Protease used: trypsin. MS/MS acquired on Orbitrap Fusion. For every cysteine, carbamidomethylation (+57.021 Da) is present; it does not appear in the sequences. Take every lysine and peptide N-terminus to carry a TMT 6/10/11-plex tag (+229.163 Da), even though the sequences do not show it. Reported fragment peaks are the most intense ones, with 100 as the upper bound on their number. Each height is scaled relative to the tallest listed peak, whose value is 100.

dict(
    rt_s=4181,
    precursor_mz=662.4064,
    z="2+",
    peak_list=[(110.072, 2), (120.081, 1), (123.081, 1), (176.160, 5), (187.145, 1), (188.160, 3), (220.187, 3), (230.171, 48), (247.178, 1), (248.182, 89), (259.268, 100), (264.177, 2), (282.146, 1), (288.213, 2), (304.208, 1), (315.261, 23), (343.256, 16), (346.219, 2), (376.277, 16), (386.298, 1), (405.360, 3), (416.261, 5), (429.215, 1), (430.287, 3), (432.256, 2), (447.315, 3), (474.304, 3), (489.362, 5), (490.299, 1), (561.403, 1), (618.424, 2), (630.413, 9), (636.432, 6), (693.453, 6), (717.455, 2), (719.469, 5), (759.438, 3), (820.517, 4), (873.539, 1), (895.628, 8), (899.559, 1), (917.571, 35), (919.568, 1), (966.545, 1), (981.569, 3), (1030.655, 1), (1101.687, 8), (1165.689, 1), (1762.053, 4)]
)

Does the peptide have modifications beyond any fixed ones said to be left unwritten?
Yes. The peptide carries the following: oxidation on M4.

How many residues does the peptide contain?
Residues: 7.

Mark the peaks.
376.277 is y1 | 489.362 is y2 | 636.432 is y3 | 981.569 is y6 | 343.256 is b1 | 618.424 is y3-H2O | 719.469 is y4-CH4SO | 820.517 is y5-CH4SO | 917.571 is y6-CH4SO | 315.261 is a1 | 630.413 is parent-CH4SO++ | 120.081 is immonium F | 230.171 is cleaved tag

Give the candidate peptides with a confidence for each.
IPTM[Oxidation]FLK
Confidence: 0.99
Other candidates: nothing close

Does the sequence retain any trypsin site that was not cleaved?
No site was missed.

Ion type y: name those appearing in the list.
y1, y2, y3 and y6.